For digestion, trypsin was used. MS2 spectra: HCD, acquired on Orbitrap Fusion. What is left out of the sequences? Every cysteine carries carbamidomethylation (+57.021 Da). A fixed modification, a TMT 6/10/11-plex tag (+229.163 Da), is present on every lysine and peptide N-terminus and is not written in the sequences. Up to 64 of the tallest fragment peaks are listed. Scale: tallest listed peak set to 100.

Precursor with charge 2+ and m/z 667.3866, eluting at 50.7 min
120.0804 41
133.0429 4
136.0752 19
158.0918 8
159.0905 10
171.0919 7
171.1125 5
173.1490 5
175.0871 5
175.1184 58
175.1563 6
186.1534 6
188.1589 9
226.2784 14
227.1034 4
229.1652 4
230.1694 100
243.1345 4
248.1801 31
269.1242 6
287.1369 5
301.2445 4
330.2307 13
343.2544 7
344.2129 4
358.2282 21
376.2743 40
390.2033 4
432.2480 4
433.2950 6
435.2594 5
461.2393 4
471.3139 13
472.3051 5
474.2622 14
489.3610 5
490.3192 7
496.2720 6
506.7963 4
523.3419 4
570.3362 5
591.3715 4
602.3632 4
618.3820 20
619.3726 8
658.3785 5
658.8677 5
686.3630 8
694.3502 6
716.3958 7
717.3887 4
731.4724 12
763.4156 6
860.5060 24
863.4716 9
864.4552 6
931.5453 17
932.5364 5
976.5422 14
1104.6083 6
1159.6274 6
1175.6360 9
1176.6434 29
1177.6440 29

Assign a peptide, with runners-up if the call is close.
QLFLEAVER (99%)

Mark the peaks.
| m/z | ion |
|---|---|
| 175.1184 | y1 |
| 474.2622 | y4 |
| 716.3958 | y6 |
| 863.4716 | y7 |
| 976.5422 | y8 |
| 358.2282 | b1 |
| 471.3139 | b2 |
| 618.3820 | b3 |
| 731.4724 | b4 |
| 860.5060 | b5 |
| 931.5453 | b6 |
| 158.0918 | y1-NH3 |
| 287.1369 | y2-NH3 |
| 330.2307 | a1 |
| 658.3785 | p-H2O^2 |
| 658.8677 | p-NH3^2 |
| 390.2033 | internal-FLE |
| 461.2393 | internal-FLEA |
| 120.0804 | immonium F |
| 230.1694 | intact tag |

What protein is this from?
Transport and Golgi organization protein 2 homolog (TANGO2, Q6ICL3), residues 172 to 180.

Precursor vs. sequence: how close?
Error -1.3 ppm vs. calculated m/z 667.3875.

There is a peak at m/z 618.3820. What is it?
The ion observed at m/z 618.3820 is b3. It represents the first 3 residues (QLF), charge 1+.

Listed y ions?
y1, y4, y6, y7 and y8.